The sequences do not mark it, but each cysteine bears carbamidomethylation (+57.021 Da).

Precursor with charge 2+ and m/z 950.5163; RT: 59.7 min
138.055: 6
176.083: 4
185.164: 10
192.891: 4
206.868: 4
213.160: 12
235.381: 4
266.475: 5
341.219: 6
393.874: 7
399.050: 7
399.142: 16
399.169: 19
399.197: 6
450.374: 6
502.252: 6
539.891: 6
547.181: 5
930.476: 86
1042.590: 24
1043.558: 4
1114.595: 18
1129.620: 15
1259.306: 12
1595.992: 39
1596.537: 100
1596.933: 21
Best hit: VLISSGTQAIPIESDLEK
ID confidence: 0.60
Interpreted peaks:
930.476  y8+
1043.558  y9+
1114.595  y10+
213.160  b2+
185.164  a2+

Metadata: The sample was prepared from Schistosoma mansoni. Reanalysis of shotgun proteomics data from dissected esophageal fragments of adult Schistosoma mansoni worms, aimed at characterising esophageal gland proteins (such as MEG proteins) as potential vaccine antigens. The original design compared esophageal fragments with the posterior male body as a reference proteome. Conditions of this sample: material: esophageal fragment of adult worm; time: adult, 45 days after mouse infection. Digestion protease: trypsin. Measurements were performed with Q Exactive HF as the instrument.